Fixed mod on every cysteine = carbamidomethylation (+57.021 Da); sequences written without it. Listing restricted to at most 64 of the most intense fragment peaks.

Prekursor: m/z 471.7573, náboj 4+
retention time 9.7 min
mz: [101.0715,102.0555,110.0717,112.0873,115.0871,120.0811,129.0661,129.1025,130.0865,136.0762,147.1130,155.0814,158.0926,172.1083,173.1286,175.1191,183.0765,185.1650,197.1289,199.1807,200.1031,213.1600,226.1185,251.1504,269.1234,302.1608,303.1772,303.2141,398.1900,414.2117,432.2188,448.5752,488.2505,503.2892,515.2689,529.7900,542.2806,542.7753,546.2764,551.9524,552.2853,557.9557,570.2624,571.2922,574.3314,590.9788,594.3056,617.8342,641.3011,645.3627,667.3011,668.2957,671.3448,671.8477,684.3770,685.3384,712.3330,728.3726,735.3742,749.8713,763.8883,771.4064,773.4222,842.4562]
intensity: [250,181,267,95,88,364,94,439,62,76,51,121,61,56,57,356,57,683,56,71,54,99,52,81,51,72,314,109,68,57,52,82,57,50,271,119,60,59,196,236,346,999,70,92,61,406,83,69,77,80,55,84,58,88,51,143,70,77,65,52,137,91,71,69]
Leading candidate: LVQAEREAQASLREQR, confident
Error: +1.5 ppm
Share of listed intensity explained: 52%
Bonds covered: 9 of 15
Source protein: Rootletin (CROCC, Q5TZA2)
Protein positions: 973-988
Observed mass: 1883.000 Da
Order not fixed by the main ion series: A4-E5, A8-R13
Peaks accounted for:
101.0715 → immonium Q
102.0555 → immonium E
112.0873 → immonium R-NH3
158.0926 → y1-NH3+
172.1083 → QA-CO internal
175.1191 → y1+
185.1650 → a2+
200.1031 → QA internal
213.1600 → b2+
303.1772 → y2+
414.2117 → y3-H2O+
432.2188 → y3+
448.5752 → y11+++
515.2689 → y13+++
529.7900 → y9++
557.9557 → y14+++
571.2922 → y4-NH3+
590.9788 → y15+++
594.3056 → y10++
684.3770 → y5-NH3+
728.3726 → y12-NH3++
763.8883 → y13-NH3++
771.4064 → y6-NH3+

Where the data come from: The sample originates from Homo sapiens. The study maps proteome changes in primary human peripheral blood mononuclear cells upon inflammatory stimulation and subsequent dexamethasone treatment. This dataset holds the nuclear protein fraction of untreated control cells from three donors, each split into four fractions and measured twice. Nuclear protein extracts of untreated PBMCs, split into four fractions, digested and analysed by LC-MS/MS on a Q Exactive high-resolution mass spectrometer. The sample: material: peripheral blood mononuclear cells; treatment: untreated control; extract: nuclear proteins; method: Q Exactive LC-MS/MS. The digesting enzyme was trypsin. Acquired with HCD fragmentation.